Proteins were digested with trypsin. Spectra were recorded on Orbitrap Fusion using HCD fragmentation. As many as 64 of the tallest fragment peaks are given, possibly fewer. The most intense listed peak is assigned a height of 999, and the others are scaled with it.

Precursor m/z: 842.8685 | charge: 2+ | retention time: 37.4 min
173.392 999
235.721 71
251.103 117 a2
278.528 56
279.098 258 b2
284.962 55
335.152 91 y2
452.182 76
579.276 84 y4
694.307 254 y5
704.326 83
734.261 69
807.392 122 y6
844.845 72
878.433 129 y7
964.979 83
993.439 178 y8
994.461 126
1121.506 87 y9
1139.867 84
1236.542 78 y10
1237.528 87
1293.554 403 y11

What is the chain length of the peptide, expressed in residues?
Residue count: 14.

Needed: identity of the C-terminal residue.
Arginine (R).

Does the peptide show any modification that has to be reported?
Yes. Modification(s): carbamidomethylation on C13.

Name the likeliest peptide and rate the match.
DYLGDQDAIDIMC(+57.02)R
Confidence: very high

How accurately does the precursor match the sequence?
Theoretical m/z = 842.8689, thus error = -0.5 ppm.

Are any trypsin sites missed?
Count: 0.

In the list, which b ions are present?
b2.

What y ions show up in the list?
y2, y4, y5, y6, y7, y8, y9, y10 and y11.